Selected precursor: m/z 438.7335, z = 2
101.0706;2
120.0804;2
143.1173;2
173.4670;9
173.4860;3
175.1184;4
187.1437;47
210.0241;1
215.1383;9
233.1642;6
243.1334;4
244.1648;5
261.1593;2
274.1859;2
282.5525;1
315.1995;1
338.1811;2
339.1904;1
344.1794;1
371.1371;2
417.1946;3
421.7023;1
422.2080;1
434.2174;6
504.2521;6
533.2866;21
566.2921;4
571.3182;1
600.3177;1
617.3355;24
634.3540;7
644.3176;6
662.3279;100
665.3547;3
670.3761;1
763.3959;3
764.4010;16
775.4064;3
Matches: {"TIEVC[+57.0215]VR": "very high, 99%"}
Modifications: carbamidomethylation on C5
Formula: C36H65N11O12S
Bond coverage: 6 of 6
Explained peaks: 175.1184 y1 | 274.1859 y2 | 434.2174 y3 | 533.2866 y4 | 662.3279 y5 | 775.4064 y6 | 215.1383 b2 | 344.1794 b3 | 417.1946 y3-NH3 | 644.3176 y5-H2O | 187.1437 a2 | 243.1334 int IE

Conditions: Sample species: Schizosaccharomyces japonicus. Conditions of this sample: material: vegetative cells; genotype: Pab2-TurboID fusion; treatment: bait: Pab2-TurboID proximity labeling; extract: streptavidin enrichment of biotinylated proteins. Protease used: trypsin. MS instrument: Orbitrap Fusion | fragmentation: HCD.